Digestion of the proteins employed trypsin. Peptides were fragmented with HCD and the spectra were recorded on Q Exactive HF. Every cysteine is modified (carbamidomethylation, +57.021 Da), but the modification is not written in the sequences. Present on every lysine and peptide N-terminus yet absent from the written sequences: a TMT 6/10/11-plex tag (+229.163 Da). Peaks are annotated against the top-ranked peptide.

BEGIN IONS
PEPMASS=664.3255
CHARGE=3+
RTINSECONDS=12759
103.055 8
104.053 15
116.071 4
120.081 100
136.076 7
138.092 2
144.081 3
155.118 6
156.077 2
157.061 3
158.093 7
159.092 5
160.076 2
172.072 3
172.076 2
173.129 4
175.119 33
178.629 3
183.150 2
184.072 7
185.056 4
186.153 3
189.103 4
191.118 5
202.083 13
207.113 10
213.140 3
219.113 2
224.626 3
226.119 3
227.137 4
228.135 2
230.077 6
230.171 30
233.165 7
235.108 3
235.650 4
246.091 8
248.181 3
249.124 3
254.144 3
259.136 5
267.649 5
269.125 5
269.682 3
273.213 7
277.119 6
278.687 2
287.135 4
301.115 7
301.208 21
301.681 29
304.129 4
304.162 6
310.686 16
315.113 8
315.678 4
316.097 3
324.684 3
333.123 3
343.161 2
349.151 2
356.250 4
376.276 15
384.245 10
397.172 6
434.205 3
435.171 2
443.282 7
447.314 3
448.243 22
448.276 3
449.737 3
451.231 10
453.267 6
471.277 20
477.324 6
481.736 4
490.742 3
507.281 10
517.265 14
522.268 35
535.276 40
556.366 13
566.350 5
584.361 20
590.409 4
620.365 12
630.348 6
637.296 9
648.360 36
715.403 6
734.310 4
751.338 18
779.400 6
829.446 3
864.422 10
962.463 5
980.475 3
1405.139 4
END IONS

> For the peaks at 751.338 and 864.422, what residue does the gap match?
Peak-to-peak difference 113.084; matches leucine or isoleucine (L/I), residue mass 113.084.

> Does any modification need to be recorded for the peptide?
Yes. Present: oxidation on M2.

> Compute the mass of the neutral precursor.
Mass (neutral) 1989.955 Da, computed as (m/z − 1.00728) × 3.

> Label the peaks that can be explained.
175.12 y1+ +R | 304.16 y2+ +E | 451.23 y3+ +F | 226.12 y3++ | 522.27 y4+ +A | 637.30 y5+ +D | 751.34 y6+ +N | 864.42 y7+ +I | 301.21 b1+ +A | 448.24 b2+ +M[Oxidation] | 535.28 b3+ +S | 648.36 b4+ +I | 779.40 b5+ +M | 980.48 b7+ +NS | 158.09 y1-NH3+ | 287.14 y2-NH3+ | 434.21 y3-NH3+ | 734.31 y6-NH3+ | 384.25 b2-CH4SO+ | 471.28 b3-CH4SO+ | 517.27 b3-H2O+ | 584.36 b4-CH4SO+ | 630.35 b4-H2O+ | 715.40 b5-CH4SO+ | 829.45 b6-CH4SO+ | 962.46 b7-H2O+ | 273.21 a1+ | 507.28 a3+ | 620.37 a4+ | 184.07 int. NS-H2O | 191.12 int. AF-CO | 202.08 int. NS | 207.11 int. SF-CO | 219.11 int. AF | 228.14 int. IN | 230.08 int. ND | 235.11 int. SF | 246.09 int. MN | 249.12 int. FE-CO | 277.12 int. FE | 301.12 int. NDA | 315.11 int. MNS-H2O | 333.12 int. MNS | 343.16 int. IND | 349.15 int. NSF | 104.05 Imm-M | 120.08 Imm-F | 230.17 cleaved tag

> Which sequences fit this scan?
1) AM[Oxidation]SIMNSFINDAFER (0.99)

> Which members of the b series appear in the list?
b1, b2, b3, b4, b5 and b7.

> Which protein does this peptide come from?
Histone H2B (EMIHUDRAFT_114964, R1ECB0), residues 53 to 67; it is shared, with other genes numbering 2.

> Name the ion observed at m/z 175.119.
At m/z 175.119 the ion is y1+, which denotes the last residue (R), charge 1+.

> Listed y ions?
y1, y2, y3, y4, y5, y6 and y7.